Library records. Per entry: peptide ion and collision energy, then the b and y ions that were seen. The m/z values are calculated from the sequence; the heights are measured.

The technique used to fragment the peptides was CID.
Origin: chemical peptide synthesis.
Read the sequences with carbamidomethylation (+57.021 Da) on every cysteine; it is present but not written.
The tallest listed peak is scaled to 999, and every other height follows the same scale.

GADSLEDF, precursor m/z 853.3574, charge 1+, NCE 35
  281.1132, 20 <y2>
  331.1248, 10 <b4>
  410.1558, 20 <y3>
  444.2089, 220 <b5>
  523.2399, 80 <y4>
  573.2515, 450 <b6>
  610.2719, 60 <y5>
  688.2784, 999 <b7>
  725.2988, 70 <y6>
  796.3359, 30 <y7>

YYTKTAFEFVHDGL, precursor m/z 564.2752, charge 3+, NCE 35
  270.6425, 20 <y5++>
  304.1503, 10 <y3>
  327.1339, 110 <b2>
  329.1658, 40 <b5++>
  344.1767, 70 <y6++>
  364.6843, 10 <b6++>
  408.6980, 20 <y7++>
  428.1816, 20 <b3>
  438.2185, 60 <b7++>
  441.2092, 90 <y4>
  482.2322, 60 <y8++>
  502.7398, 70 <b8++>
  517.7507, 40 <y9++>
  540.2776, 130 <y5>
  556.2766, 190 <b4>
  576.2740, 20 <b9++>
  632.3220, 50 <y11++>
  657.3243, 10 <b5>
  682.8459, 999 <y12++>
  687.3461, 240 <y6>
  694.3377, 30 <b11++>
  728.3614, 30 <b6>
  751.8512, 10 <b12++>
  764.3776, 190 <y13++>
  780.3619, 160 <b13++>
  816.3887, 80 <y7>
  875.4298, 30 <b7>
  963.4570, 20 <y8>
  1004.4724, 30 <b8>
  1135.5419, 10 <y10>

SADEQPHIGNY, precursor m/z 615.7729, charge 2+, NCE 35
  182.0812, 20 <y1>
  274.1034, 110 <b3>
  296.1241, 20 <y2>
  353.1456, 20 <y3>
  403.1460, 130 <b4>
  414.7036, 10 <y7++>
  466.2296, 80 <y4>
  468.2145, 30 <b9++>
  479.2249, 20 <y8++>
  525.2360, 240 <b10++>
  531.2045, 310 <b5>
  536.7383, 250 <y9++>
  572.2569, 40 <y10++>
  603.2885, 50 <y5>
  700.3413, 999 <y6>
  765.3162, 50 <b7>
  828.3999, 240 <y7>
  878.4003, 50 <b8>
  935.4218, 20 <b9>
  957.4424, 100 <y8>
  1049.4647, 40 <b10>
  1072.4694, 180 <y9>

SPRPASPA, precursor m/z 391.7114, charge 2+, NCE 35
  185.0921, 10 <b2>
  187.1077, 709 <y2>
  274.1397, 70 <y3>
  341.1932, 70 <b3>
  347.1876, 210 <b7++>
  348.1954, 30 <y7++>
  442.2296, 60 <y5>
  509.2831, 80 <b5>
  596.3151, 999 <b6>
  598.3307, 30 <y6>

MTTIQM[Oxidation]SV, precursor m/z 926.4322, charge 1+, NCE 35
  334.1431, 123 <b3>
  352.1537, 112 <y3>
  447.2272, 112 <b4>
  480.2122, 999 <y4>
  575.2858, 483 <b5>
  593.2963, 213 <y5>
  694.3440, 584 <y6>
  722.3212, 640 <b6>
  795.3917, 45 <y7>
  809.3532, 876 <b7>

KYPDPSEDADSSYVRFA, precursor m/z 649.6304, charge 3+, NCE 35
  237.1234, 100 <y2>
  246.6501, 10 <y4++>
  292.1656, 50 <b2>
  328.1818, 50 <y5++>
  371.6978, 30 <y6++>
  389.2183, 20 <b3>
  393.2245, 300 <y3>
  409.1900, 10 <b7++>
  415.2138, 50 <y7++>
  466.7034, 50 <b8++>
  472.7273, 40 <y8++>
  492.2929, 659 <y4>
  502.2220, 270 <b9++>
  504.2453, 140 <b4>
  508.2458, 30 <y9++>
  559.7355, 140 <b10++>
  565.7593, 50 <y10++>
  601.2980, 60 <b5>
  603.2515, 300 <b11++>
  630.2806, 60 <y11++>
  655.3562, 360 <y5>
  673.7966, 30 <y12++>
  688.3301, 60 <b6>
  722.3230, 120 <y13++>
  728.2991, 609 <b13++>
  742.3882, 230 <y6>
  777.8334, 300 <b14++>
  779.8364, 40 <y14++>
  817.3727, 70 <b7>
  828.3629, 90 <y15++>
  829.4203, 160 <y7>
  855.8839, 999 <b15++>
  909.8945, 90 <y16++>
  929.4182, 280 <b16++>
  932.3996, 50 <b8>
  944.4472, 110 <y8>
  1003.4367, 60 <b9>
  1015.4843, 10 <y9>
  1118.4636, 60 <b10>
  1130.5112, 10 <y10>
  1205.4957, 20 <b11>
  1292.5277, 20 <b12>

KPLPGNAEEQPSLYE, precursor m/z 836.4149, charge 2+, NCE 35
  311.1237, 140 <y2>
  339.2391, 90 <b3>
  339.7003, 20 <b7++>
  424.2078, 30 <y3>
  468.7429, 20 <b9++>
  493.3133, 10 <b5>
  511.2399, 20 <y4>
  532.7722, 30 <b10++>
  581.2986, 20 <b11++>
  607.3562, 30 <b6>
  608.2926, 729 <y5>
  624.8146, 30 <b12++>
  678.3933, 70 <b7>
  681.3566, 440 <b13++>
  736.3512, 120 <y6>
  762.8883, 779 <b14++>
  807.4359, 80 <b8>
  865.3938, 20 <y7>
  936.4785, 190 <b9>
  994.4364, 20 <y8>
  1064.5371, 999 <b10>
  1065.4735, 400 <y9>
  1161.5898, 20 <b11>
  1248.6219, 90 <b12>
  1333.5907, 140 <y12>
  1361.7059, 350 <b13>
  1446.6747, 50 <y13>

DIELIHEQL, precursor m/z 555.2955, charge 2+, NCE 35
  229.1183, 380 <b2>
  260.1605, 20 <y2>
  358.1609, 240 <b3>
  389.2031, 50 <y3>
  425.7189, 70 <b7++>
  441.2400, 220 <y7++>
  471.2449, 450 <b4>
  489.7482, 979 <b8++>
  497.7820, 150 <y8++>
  526.2620, 529 <y4>
  584.3290, 300 <b5>
  639.3461, 440 <y5>
  721.3879, 90 <b6>
  752.4301, 400 <y6>
  850.4305, 130 <b7>
  881.4727, 999 <y7>
  978.4891, 470 <b8>

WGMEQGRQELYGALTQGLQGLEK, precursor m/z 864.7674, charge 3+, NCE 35
  276.1554, 50 <y2>
  389.2395, 40 <y3>
  446.2609, 350 <y4>
  487.2191, 30 <b8++>
  504.1911, 30 <b4>
  543.8113, 40 <y10++>
  551.7404, 50 <b9++>
  574.3195, 180 <y5>
  579.3299, 20 <y11++>
  607.8406, 110 <y12++>
  632.2497, 20 <b5>
  687.4036, 160 <y6>
  689.2712, 170 <b6>
  718.3248, 160 <b12++>
  744.4250, 879 <y7>
  753.8433, 629 <b13++>
  810.3854, 629 <b14++>
  845.3723, 80 <b7>
  872.4836, 120 <y8>
  874.4649, 30 <y16++>
  924.9385, 719 <b16++>
  952.5154, 10 <y17++>
  953.4492, 250 <b17++>
  973.4308, 739 <b8>
  981.0262, 50 <y18++>
  1009.9913, 400 <b18++>
  1045.0554, 80 <y19++>
  1074.0205, 999 <b19++>
  1086.6154, 260 <y10>
  1102.4735, 200 <b9>
  1109.5768, 50 <y20++>
  1157.6525, 70 <y11>
  1159.0734, 200 <b21++>
  1175.0970, 30 <y21++>
  1203.6078, 30 <y22++>
  1214.6740, 230 <y12>
  1215.5575, 270 <b10>
  1223.5946, 430 <b22++>
  1377.7373, 40 <y13>
  1378.6208, 120 <b11>
  1435.6423, 30 <b12>
  1506.6794, 50 <b13>
  1619.8639, 30 <y15>

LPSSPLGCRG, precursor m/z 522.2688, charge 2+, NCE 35
  211.1441, 80 <b2>
  298.1761, 30 <b3>
  330.1683, 190 <y6++>
  373.6843, 30 <y7++>
  385.2082, 80 <b4>
  392.1711, 20 <y3>
  417.2003, 20 <y8++>
  449.1925, 120 <y4>
  465.7267, 999 <y9++>
  482.2609, 20 <b5>
  484.7527, 90 <b9++>
  562.2766, 60 <y5>
  595.3450, 30 <b6>
  659.3293, 440 <y6>
  746.3614, 130 <y7>
  833.3934, 280 <y8>
  930.4462, 40 <y9>